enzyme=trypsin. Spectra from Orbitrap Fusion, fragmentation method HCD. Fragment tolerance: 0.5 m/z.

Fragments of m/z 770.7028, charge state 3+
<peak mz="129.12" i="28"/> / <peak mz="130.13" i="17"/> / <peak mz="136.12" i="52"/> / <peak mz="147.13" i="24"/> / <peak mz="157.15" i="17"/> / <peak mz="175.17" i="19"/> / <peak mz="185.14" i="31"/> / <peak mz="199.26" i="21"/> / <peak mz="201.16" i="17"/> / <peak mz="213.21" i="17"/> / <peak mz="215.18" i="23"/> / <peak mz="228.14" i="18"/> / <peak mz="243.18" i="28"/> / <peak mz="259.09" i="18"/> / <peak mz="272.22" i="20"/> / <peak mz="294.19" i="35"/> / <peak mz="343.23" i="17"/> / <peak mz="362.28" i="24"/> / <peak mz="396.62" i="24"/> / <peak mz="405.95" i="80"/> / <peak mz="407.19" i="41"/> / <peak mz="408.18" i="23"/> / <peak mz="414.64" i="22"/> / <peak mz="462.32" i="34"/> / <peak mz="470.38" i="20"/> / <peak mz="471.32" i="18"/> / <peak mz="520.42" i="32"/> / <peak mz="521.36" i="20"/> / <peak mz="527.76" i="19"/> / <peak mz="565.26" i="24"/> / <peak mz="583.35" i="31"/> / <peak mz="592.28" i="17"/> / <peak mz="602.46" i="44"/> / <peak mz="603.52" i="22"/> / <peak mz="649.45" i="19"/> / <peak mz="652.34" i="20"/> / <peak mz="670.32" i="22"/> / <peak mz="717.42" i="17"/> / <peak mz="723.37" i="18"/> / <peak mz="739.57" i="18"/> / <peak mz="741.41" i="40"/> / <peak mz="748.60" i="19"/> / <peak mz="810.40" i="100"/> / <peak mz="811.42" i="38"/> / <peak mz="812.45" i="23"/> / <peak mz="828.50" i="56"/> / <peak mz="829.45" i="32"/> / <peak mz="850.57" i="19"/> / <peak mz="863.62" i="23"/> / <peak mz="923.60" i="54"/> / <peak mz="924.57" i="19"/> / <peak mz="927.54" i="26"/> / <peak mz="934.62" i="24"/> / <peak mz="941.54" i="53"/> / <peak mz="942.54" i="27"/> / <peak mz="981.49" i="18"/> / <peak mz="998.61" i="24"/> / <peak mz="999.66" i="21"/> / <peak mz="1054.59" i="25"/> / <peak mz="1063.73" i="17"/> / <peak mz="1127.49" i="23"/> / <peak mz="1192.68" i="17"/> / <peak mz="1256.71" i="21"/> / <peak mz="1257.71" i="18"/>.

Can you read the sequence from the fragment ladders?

The precursor ion at m/z 770.7028 carries charge 3+, so its neutral mass is 2309.087 Da.

Start at 19.018 (water plus a proton) and follow the y series from the C-terminus:
y1 147.13: +128.11 = K/Q
y2 294.19: +147.06 = perhaps F, or M(+15.99)
y4 520.42: +226.23 = possibly E + P, or L/I + L/I (order not shown)
y5 649.45: +129.03 = E
y7 927.54: +278.09 = possibly D + Y, or F + M, or M + M(+15.99) (order not shown)
y8 998.61: +71.07 = A
y9 1127.49: +128.88 = E
y10 1256.71: +129.22 = E
What remains between the final y ion and the whole peptide (MH+)? 1053.38 = a gap that this step does not resolve

Stepping through the b ions from the N-terminus, beginning from a proton (1.007):
b ion 583.35: +582.34 = a gap that this step does not resolve
b ion 670.32: +86.97 = S
b ion 741.41: +71.09 = A
b ion 828.50: +87.09 = S
b ion 941.54: +113.04 = L/I
b ion 1054.59: +113.05 = L/I

From these steps alone: [gap 582.34]SASLLEEA[gap 278.09]E[gap 226.23][gap 147.06](K/Q). Read L as L or I.

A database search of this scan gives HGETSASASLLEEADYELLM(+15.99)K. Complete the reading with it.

582.34: HGETSA, 582.240 by calculation
278.09: DY, 278.090 by calculation
226.23: LL, 226.168 by calculation
147.06: M(+15.99), 147.035 by calculation
Total: 2309.073 Da calculated, 2309.087 Da from the precursor.

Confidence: 0.99
Fragment assignments: 136.12: Imm-Y | 147.13: y1 | 213.21: b4++ | 294.19: y2 | 462.32: b10-H2O++ | 520.42: y4 | 527.76: b11++ | 565.26: b6-H2O | 583.35: b6 | 592.28: b12++ | 649.45: y5 | 652.34: b7-H2O | 670.32: b7 | 723.37: b8-H2O | 741.41: b8 | 810.40: b9-H2O | 811.42: b9-H2O M+1 | 828.50: b9 | 829.45: b9 M+1 | 927.54: y7 | 934.62: y17-H2O++ | 941.54: b10 | 942.54: b10 M+1 | 998.61: y8 | 1054.59: b11 | 1127.49: y9 | 1256.71: y10 | 1257.71: y10 M+1